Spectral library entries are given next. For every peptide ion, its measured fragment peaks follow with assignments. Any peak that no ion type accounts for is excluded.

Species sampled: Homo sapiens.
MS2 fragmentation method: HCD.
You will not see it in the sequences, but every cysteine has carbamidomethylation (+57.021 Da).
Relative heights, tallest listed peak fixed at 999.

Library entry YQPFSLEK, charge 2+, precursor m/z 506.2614
120.08 38 "Imm-F"
129.10 42 "y(1)-H2O"
130.09 29 "y(1)-NH3"
136.08 999 "Imm-Y"
147.11 45 "y(1)"
217.13 96 "internal PF-CO"
245.13 77 "internal PF"
258.15 63 "y(2)-H2O"
275.10 160 "b(2)-NH3"
276.16 40 "y(2)"
292.13 157 "b(2)"
314.15 84 "internal PFS-H2O"
332.16 164 "internal PFS"
360.70 35 "y(6)++"
389.24 53 "y(3)"
445.25 41 "internal PFSL"
476.27 151 "y(4)"
574.29 83 "internal PFSLE"
623.34 68 "y(5)"
702.39 46 "y(6)-H2O"
720.39 682 "y(6)"
831.43 36 "y(7)-NH3"
Confidence: near certain, 99%